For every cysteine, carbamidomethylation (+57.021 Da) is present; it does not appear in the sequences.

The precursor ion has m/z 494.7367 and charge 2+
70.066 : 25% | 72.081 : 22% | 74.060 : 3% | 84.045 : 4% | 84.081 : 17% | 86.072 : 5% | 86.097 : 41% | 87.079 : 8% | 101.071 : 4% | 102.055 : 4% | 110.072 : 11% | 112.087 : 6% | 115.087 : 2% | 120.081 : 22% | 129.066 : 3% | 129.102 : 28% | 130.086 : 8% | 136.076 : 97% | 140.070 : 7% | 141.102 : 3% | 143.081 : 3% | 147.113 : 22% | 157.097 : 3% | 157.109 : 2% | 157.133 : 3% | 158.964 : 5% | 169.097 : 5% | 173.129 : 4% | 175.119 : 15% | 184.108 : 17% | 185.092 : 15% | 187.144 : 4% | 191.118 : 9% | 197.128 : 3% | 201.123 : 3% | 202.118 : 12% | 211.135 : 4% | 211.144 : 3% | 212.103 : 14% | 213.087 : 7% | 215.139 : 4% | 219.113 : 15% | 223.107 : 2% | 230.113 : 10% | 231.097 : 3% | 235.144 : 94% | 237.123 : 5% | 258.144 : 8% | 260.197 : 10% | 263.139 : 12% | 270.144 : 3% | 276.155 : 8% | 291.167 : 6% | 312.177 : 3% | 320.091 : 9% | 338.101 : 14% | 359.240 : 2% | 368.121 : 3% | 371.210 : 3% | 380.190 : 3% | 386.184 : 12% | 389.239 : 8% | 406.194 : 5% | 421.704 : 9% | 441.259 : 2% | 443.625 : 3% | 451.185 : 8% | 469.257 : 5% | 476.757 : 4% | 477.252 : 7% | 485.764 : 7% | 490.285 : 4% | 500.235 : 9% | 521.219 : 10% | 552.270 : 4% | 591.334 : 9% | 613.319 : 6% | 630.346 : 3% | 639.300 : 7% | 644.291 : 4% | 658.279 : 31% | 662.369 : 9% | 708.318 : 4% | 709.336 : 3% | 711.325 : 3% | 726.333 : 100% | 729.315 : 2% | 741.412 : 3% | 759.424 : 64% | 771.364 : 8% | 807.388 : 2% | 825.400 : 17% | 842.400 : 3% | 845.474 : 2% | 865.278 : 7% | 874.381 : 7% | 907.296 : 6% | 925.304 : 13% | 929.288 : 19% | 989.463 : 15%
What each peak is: 147.113 (y1 +K), 276.155 (y2 +E), 389.239 (y3 +L), 552.270 (y4 +M(diox)), 639.300 (y5 +S), 726.333 (y6 +S), 825.400 (y7 +V), 263.139 (b2 +YV), 129.102 (y1-H2O), 130.086 (y1-NH3), 258.144 (y2-H2O), 708.318 (y6-H2O), 807.388 (y7-H2O), 235.144 (a2), 320.091 (internal-SSM(diox)-H2O), 338.101 (internal-SSM(diox)), 451.185 (internal-SSM(diox)L), 72.081 (immonium V), 84.045 (immonium E-H2O), 84.081 (immonium K-NH3), 86.097 (immonium L/I), 102.055 (immonium E), 136.076 (immonium Y)
Suggested sequence: YVSSM(diox)LEK, probable
Modified residues: dioxidation on M5 | Backbone bonds with an ion: 7 of 7 | Species: Candidatus Nitrosocaldus | Stretches of unproven order: none

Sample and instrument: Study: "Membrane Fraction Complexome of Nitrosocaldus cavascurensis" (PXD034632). Sample species: Candidatus Nitrosocaldus cavascurensis. Conditions of this sample: material: cell membrane fraction; medium: freshwater medium with 1 mM ammonium chloride and 1 mM pyruvate; setting: bioreactor batch culture at 68 °C, pH 7.0; extract: n-dodecyl-beta-D-maltoside solubilized membrane proteins, blue-native PAGE gel bands. Proteins were digested with trypsin. Acquired on Q Exactive HF. Charge deconvolution was applied to those fragments whose charge was readable.